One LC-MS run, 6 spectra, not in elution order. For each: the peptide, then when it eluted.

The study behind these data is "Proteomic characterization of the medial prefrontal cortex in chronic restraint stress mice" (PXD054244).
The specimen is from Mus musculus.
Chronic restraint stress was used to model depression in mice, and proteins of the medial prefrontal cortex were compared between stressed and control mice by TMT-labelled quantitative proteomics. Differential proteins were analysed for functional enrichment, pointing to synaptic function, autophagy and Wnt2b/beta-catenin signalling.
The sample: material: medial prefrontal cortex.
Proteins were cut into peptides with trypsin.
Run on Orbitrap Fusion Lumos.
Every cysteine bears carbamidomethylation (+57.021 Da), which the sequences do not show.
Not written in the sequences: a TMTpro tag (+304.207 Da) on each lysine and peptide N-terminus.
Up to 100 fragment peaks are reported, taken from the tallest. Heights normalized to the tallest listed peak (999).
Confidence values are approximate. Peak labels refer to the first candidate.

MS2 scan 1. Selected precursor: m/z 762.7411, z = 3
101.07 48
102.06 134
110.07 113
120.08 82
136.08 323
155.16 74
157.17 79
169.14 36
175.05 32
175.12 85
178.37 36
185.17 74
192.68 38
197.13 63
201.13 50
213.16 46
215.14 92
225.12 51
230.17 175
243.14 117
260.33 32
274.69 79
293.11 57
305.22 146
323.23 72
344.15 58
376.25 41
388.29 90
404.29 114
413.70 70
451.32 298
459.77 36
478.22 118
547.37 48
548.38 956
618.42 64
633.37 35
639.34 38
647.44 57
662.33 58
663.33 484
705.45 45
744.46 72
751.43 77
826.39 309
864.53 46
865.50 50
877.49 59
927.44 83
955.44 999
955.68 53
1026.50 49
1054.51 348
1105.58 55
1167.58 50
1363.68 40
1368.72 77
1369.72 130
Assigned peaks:
| m/z | ion |
|---|---|
| 451.32 | y(1) |
| 548.38 | y(2) |
| 274.69 | y(2)^2 |
| 647.44 | y(3) |
| 877.49 | y(5) |
| 376.25 | b(1) |
| 663.33 | b(4) |
| 826.39 | b(5) |
| 955.44 | b(6) |
| 1054.51 | b(7) |
| 1167.58 | b(8) |
| 744.46 | y(4)-H2O |
| 927.44 | a(6) |
| 1026.50 | a(7) |
| 169.14 | int. VP-CO |
| 185.17 | int. VL-CO |
| 197.13 | int. VP |
| 213.16 | int. VL |
| 215.14 | int. LE-CO |
| 225.12 | int. LE-H2O |
| 243.14 | int. LE |
| 293.11 | int. YE |
| 344.15 | int. LDD |
| 102.06 | imm(E) |
| 136.08 | imm(Y) |
| 305.22 | tag ion |
Rank 1: AGDDYEVLELDDVPK - secure
Retention time: 47.4 min

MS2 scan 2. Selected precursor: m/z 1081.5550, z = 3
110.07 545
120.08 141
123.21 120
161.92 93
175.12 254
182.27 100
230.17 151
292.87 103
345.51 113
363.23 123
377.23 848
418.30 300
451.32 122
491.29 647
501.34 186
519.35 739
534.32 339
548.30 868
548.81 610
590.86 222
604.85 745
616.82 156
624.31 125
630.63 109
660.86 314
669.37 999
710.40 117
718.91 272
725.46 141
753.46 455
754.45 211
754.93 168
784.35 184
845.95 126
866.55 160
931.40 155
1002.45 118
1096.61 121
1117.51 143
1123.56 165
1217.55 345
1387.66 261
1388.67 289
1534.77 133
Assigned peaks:
| m/z | ion |
|---|---|
| 175.12 | y(1) |
| 624.31 | y(5) |
| 784.35 | y(6) |
| 931.40 | y(7) |
| 1002.45 | y(8) |
| 1217.55 | y(10) |
| 1387.66 | y(12) |
| 418.30 | b(1) |
| 519.35 | b(2) |
| 753.46 | b(4) |
| 377.23 | b(4)^2 |
| 866.55 | b(5) |
| 491.29 | b(6)^2 |
| 548.30 | b(7)^2 |
| 604.85 | b(8)^2 |
| 669.37 | b(9)^2 |
| 718.91 | b(10)^2 |
| 1534.77 | b(25)^2 |
| 501.34 | b(2)-H2O |
| 660.86 | b(9)-NH3^2 |
| 710.40 | b(10)-NH3^2 |
| 845.95 | b(13)-H2O^2 |
| 725.46 | a(4) |
| 110.07 | imm(H) |
| 120.08 | imm(F) |
| 1388.67 | y(12) 13C |
Rank 1: LTPHIDNLEVANSFAVTNAFCSQFSR - secure
Retention time: 53.1 min

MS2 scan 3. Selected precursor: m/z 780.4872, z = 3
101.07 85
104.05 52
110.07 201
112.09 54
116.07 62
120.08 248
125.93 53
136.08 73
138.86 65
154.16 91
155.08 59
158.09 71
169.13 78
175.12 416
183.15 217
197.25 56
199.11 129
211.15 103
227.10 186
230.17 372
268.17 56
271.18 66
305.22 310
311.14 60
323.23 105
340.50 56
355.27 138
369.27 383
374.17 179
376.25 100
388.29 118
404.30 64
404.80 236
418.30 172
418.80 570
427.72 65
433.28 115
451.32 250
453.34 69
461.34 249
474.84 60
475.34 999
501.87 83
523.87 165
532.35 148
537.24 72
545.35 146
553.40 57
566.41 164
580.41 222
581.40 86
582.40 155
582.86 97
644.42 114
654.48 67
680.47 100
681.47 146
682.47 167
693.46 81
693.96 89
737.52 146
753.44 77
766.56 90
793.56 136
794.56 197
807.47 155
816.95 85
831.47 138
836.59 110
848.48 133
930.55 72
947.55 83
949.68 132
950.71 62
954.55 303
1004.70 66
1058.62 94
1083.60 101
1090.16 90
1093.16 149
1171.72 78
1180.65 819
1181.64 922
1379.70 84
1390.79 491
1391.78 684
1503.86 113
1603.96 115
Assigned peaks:
| m/z | ion |
|---|---|
| 175.12 | y(1) |
| 545.35 | y(5) |
| 644.42 | y(6) |
| 807.47 | y(7) |
| 954.55 | y(8) |
| 1083.60 | y(9) |
| 1180.65 | y(10) |
| 1390.79 | y(12) |
| 1503.86 | y(13) |
| 737.52 | b(1) |
| 369.27 | b(1)^2 |
| 836.59 | b(2) |
| 418.80 | b(2)^2 |
| 949.68 | b(3) |
| 475.34 | b(3)^2 |
| 523.87 | b(4)^2 |
| 580.41 | b(5)^2 |
| 693.46 | b(7)^2 |
| 158.09 | y(1)-NH3 |
| 271.18 | y(2)-NH3 |
| 374.17 | int. PEF |
| 537.24 | int. PEFY |
| 112.09 | imm(R-NH3) |
| 120.08 | imm(F) |
| 136.08 | imm(Y) |
| 305.22 | tag ion |
| 693.96 | b(7)^2 13C |
| 1181.64 | y(10) 13C |
Rank 1: KVLPIPEFYVGSILR - secure
Retention time: 55.5 min

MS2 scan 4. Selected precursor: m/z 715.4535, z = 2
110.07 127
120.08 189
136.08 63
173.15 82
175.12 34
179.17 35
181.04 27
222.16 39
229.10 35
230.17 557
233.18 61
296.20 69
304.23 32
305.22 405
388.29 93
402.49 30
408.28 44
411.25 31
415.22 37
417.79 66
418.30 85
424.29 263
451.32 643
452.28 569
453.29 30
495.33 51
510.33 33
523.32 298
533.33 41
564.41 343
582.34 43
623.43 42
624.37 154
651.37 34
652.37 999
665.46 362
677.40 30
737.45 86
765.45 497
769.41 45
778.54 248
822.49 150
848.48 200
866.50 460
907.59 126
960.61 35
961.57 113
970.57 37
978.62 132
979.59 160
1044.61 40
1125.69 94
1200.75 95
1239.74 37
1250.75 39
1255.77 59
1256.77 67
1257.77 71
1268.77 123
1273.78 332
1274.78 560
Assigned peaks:
| m/z | ion |
|---|---|
| 451.32 | y(1) |
| 564.41 | y(2) |
| 665.46 | y(3) |
| 778.54 | y(4) |
| 907.59 | y(5) |
| 978.62 | y(6) |
| 452.28 | b(1) |
| 523.32 | b(2) |
| 652.37 | b(3) |
| 765.45 | b(4) |
| 866.50 | b(5) |
| 979.59 | b(6) |
| 960.61 | y(6)-H2O |
| 848.48 | b(5)-H2O |
| 961.57 | b(6)-H2O |
| 424.29 | a(1) |
| 495.33 | a(2) |
| 624.37 | a(3) |
| 737.45 | a(4) |
| 415.22 | int. AELT |
| 120.08 | imm(F) |
| 305.22 | tag ion |
Rank 1: FAELTLK - secure
Retention time: 46.0 min

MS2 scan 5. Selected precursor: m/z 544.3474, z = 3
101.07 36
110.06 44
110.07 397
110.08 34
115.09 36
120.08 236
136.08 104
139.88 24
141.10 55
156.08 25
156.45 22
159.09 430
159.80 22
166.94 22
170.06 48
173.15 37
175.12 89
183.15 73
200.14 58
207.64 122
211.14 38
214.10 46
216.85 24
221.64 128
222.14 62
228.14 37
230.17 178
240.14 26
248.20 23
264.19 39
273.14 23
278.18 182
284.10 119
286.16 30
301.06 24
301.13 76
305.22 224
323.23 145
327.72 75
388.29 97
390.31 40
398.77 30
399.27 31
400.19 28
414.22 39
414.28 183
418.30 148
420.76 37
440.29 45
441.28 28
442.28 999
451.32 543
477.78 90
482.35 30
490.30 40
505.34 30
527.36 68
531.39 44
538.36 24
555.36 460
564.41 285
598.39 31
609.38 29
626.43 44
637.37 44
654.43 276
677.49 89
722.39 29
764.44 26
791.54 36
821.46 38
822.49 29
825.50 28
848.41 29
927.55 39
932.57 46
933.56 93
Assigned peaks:
| m/z | ion |
|---|---|
| 451.32 | y(1) |
| 564.41 | y(2) |
| 677.49 | y(3) |
| 791.54 | y(4) |
| 442.28 | b(1) |
| 221.64 | b(1)^2 |
| 555.36 | b(2) |
| 278.18 | b(2)^2 |
| 654.43 | b(3) |
| 327.72 | b(3)^2 |
| 420.76 | b(4)^2 |
| 477.78 | b(5)^2 |
| 822.49 | b(4)-H2O |
| 414.28 | a(1) |
| 527.36 | a(2) |
| 626.43 | a(3) |
| 200.14 | int. NL-CO |
| 228.14 | int. NL |
| 273.14 | int. WN-CO |
| 286.16 | int. VW |
| 301.13 | int. WN |
| 110.07 | imm(H) |
| 159.09 | imm(W) |
| 305.22 | tag ion |
Rank 1: HIVWNLLK - probable
Retention time: 44.6 min

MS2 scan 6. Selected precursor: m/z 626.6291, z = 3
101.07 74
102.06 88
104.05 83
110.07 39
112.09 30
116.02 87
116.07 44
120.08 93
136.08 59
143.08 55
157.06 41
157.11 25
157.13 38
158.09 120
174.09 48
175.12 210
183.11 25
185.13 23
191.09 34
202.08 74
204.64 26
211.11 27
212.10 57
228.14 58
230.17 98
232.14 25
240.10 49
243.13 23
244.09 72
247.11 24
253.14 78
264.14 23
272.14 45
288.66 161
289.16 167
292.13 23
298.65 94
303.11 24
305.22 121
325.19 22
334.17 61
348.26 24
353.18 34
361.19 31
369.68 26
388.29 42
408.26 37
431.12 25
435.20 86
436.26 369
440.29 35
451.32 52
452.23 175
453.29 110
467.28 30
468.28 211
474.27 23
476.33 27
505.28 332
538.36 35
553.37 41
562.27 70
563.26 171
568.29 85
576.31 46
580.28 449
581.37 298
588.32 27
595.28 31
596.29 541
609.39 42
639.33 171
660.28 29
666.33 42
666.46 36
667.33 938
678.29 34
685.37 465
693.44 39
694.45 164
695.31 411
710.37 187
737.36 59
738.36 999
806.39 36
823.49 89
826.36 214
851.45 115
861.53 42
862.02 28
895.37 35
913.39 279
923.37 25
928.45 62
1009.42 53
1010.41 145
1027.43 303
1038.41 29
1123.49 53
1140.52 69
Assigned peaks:
| m/z | ion |
|---|---|
| 175.12 | y(1) |
| 232.14 | y(2) |
| 289.16 | y(3) |
| 452.23 | y(4) |
| 580.28 | y(5) |
| 695.31 | y(6) |
| 826.36 | y(7) |
| 913.39 | y(8) |
| 1027.43 | y(9) |
| 1140.52 | y(10) |
| 436.26 | b(1) |
| 596.29 | b(2) |
| 667.33 | b(3) |
| 738.36 | b(4) |
| 851.45 | b(5) |
| 157.11 | y(1)-H2O |
| 158.09 | y(1)-NH3 |
| 272.14 | y(3)-NH3 |
| 435.20 | y(4)-NH3 |
| 563.26 | y(5)-NH3 |
| 678.29 | y(6)-NH3 |
| 895.37 | y(8)-H2O |
| 1009.42 | y(9)-H2O |
| 1010.41 | y(9)-NH3 |
| 1123.49 | y(10)-NH3 |
| 408.26 | a(1) |
| 568.29 | a(2) |
| 639.33 | a(3) |
| 710.37 | a(4) |
| 143.08 | int. AA |
| 157.13 | int. AL-CO |
| 174.09 | int. NS-CO |
| 185.13 | int. AL |
| 202.08 | int. NS |
| 228.14 | int. LN |
| 244.09 | int. DQ |
| 264.14 | int. QY-CO |
| 292.13 | int. QY |
| 303.11 | int. CAA |
| 101.07 | imm(Q) |
| 104.05 | imm(M) |
| 112.09 | imm(R-NH3) |
| 136.08 | imm(Y) |
| 305.22 | tag ion |
Rank 1: MCAALNSMDQYGGR - secure
Probable co-eluting peptide: YLLEQGADPNIADR (3+), giving y(3) 361.19, y(4) 474.27, y(5) 588.32, y(6) 685.37, b(3) 694.45, b(4) 823.49, y(9) 928.45
Retention time: 40.3 min